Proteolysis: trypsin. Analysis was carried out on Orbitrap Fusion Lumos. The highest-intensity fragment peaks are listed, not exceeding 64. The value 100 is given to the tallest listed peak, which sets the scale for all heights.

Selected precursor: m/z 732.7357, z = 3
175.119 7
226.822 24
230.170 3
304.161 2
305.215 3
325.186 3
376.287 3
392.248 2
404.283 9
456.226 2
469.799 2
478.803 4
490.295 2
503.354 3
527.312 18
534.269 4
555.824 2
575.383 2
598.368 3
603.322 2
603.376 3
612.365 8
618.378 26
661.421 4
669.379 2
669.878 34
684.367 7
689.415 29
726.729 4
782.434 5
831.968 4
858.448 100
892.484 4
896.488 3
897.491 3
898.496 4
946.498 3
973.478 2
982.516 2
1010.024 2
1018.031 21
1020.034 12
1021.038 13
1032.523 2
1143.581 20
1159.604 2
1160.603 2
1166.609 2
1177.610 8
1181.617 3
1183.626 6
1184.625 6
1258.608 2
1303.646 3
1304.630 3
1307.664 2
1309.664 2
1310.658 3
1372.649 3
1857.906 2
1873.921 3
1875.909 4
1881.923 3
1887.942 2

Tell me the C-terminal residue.
Arginine [R].

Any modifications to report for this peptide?
Yes. On the peptide: a TMTpro tag on the N-terminus, a TMTpro tag on K2 and deamidation on N4.

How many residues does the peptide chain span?
Length: 14 residues.

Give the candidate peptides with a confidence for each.
[+304.2071]-SK[+304.2071]NN[+0.9840]GIDPQVMVER
Confidence in the match: almost certain
Other contenders: none close

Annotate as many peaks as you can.
y1+ 175.119, y2+ 304.161, tag ion 305.215, int PQV 325.186, b1+ 392.248, int PQVM 456.226, b3++ 469.799, b4++ 527.312, y4+ 534.269, b5++ 555.824, b6++ 612.365, b7++ 669.878, parent-H2O+++ 726.729, b9++ 782.434, b10++ 831.968, y7+ 858.448, b11++ 897.491, y8+ 973.478, y10+ 1143.581, y11+ 1258.608, y12+ 1372.649

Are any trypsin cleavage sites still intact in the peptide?
After K2; 1 in total.

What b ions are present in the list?
b1, b3, b4, b5, b6, b7, b9, b10 and b11.

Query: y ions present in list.
y1, y2, y4, y7, y8, y10, y11 and y12.